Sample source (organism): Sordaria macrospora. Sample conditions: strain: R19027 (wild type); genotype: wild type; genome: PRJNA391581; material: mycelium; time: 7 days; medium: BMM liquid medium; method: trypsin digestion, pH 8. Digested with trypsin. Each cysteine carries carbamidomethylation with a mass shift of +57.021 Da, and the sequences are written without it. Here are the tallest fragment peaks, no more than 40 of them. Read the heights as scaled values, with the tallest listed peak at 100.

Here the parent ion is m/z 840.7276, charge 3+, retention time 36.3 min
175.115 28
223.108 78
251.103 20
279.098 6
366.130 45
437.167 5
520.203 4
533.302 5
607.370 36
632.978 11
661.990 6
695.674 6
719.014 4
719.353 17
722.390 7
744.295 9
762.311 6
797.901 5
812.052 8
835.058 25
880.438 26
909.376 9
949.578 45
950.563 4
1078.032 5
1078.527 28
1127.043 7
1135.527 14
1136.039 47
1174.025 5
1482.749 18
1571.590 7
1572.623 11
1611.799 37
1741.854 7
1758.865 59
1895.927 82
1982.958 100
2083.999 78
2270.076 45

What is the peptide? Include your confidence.
SYDATSHFETSTEDVKDIYRR
Confidence: very high, 99%
Not ruled out: n/a

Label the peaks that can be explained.
223.11 (a2) | 251.10 (b2) | 279.10 (int(YD)) | 366.13 (b3) | 437.17 (b4) | 520.20 (b5-H2O) | 607.37 (y4) | 722.39 (y5) | 744.30 (b7-H2O) | 762.31 (b7) | 797.90 (y13-NH3++) | 835.06 (p-NH3+++) | 909.38 (b8) | 1078.03 (y18++) | 1135.53 (y19++) | 1482.75 (y12) | 1611.80 (y13) | 1741.85 (y14-NH3) | 1758.87 (y14) | 1895.93 (y15) | 1982.96 (y16) | 2084.00 (y17) | 2270.08 (y19)

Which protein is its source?
Rab GDP dissociation inhibitor (SMACR_01701, A0A8S9A132), residues 425 to 445.

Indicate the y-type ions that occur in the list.
y4, y5, y12, y13, y14, y15, y16, y17, y18 and y19.

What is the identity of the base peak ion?
The m/z 1982.958 peak is y16, meaning the last 16 residues (SHFETSTEDVKDIYRR), charge 1+.